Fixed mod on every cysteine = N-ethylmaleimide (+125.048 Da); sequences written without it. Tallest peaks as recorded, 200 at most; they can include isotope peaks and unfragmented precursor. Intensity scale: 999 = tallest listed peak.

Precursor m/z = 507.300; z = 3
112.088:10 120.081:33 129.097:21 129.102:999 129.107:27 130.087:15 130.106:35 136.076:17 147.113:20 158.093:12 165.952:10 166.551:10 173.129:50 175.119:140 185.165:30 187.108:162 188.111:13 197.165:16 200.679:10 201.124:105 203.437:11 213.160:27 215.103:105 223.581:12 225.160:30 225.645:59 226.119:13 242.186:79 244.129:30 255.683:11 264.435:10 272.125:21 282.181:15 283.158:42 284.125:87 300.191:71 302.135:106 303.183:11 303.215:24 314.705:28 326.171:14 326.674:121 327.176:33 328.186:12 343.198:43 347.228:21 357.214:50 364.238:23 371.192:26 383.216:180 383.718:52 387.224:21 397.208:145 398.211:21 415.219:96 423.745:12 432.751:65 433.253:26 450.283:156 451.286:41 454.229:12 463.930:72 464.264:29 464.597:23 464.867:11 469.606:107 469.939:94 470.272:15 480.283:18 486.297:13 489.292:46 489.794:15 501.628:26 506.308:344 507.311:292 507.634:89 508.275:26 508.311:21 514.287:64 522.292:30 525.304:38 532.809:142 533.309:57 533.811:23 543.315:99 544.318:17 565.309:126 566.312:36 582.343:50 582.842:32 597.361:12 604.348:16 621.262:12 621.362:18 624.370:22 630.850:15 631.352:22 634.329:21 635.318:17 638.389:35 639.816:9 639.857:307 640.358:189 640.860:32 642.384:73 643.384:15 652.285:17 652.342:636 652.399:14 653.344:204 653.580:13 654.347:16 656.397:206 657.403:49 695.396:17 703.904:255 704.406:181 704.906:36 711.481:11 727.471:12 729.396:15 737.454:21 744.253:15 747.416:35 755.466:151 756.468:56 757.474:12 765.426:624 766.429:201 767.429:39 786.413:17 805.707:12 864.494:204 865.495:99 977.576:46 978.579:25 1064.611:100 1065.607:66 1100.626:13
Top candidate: IKDVSLVLSDFKR, 0.99
PTMs: none | Theoretical neutral mass: 1518.8770 Da | Share of listed intensity explained: 71% | Cleavages seen: 12 of 12 | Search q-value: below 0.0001 | Taxon: Drosophila melanogaster | Residues whose order the peaks leave open: none
Peak assignments:
175.119 y1
303.215 y2
450.283 y3
225.645 y3^2
565.309 y4
283.158 y4^2
652.342 y5
326.674 y5^2
765.426 y6
383.216 y6^2
864.494 y7
432.751 y7^2
977.576 y8
489.292 y8^2
1064.611 y9
532.809 y9^2
582.343 y10^2
639.857 y11^2
703.904 y12^2
469.606 y12^3
242.186 b2
357.214 b3
543.315 b5
656.397 b6
755.466 b7
158.093 y1-NH3
634.329 y5-H2O
635.318 y5-NH3
747.416 y6-H2O
423.745 y7-H2O^2
480.283 y8-H2O^2
630.850 y11-H2O^2
695.396 y12-NH3^2
225.160 b2-NH3
525.304 b5-H2O
638.389 b6-H2O
737.454 b7-H2O
727.471 a7
501.628 prec-NH3^3
173.129 int SL-CO
185.165 int LV-CO
187.108 int VS
201.124 int SL
213.160 int LV
215.103 int DV
244.129 int KD
282.181 int VSL-H2O
284.125 int DVS-H2O
300.191 int VSL
302.135 int DVS
343.198 int KDV
415.219 int DVSL
112.088 immonium R-NH3
120.081 immonium F
188.111 int VS iso1
327.176 y5^2 iso1
383.718 y6^2 iso1
433.253 y7^2 iso1
451.286 y3 iso1
469.939 y12^3 iso1
470.272 y12^3 iso2
489.794 y8^2 iso1
533.309 y9^2 iso1
533.811 y9^2 iso2
544.318 b5 iso1
566.312 y4 iso1
582.842 y10^2 iso1
631.352 y11-H2O^2 iso1
640.358 y11^2 iso1
640.860 y11^2 iso2
653.344 y5 iso1
654.347 y5 iso2
657.403 b6 iso1
704.406 y12^2 iso1
704.906 y12^2 iso2
756.468 b7 iso1
757.474 b7 iso2
766.429 y6 iso1
767.429 y6 iso2
865.495 y7 iso1
978.579 y8 iso1
1065.607 y9 iso1

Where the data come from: Source species: Drosophila melanogaster. Conditions of this sample: strain: S2R+; material: cells; genotype: control knockdown (lacZ dsRNA). Cleavage enzyme: trypsin. Which instrument and fragmentation? Q Exactive Plus and HCD.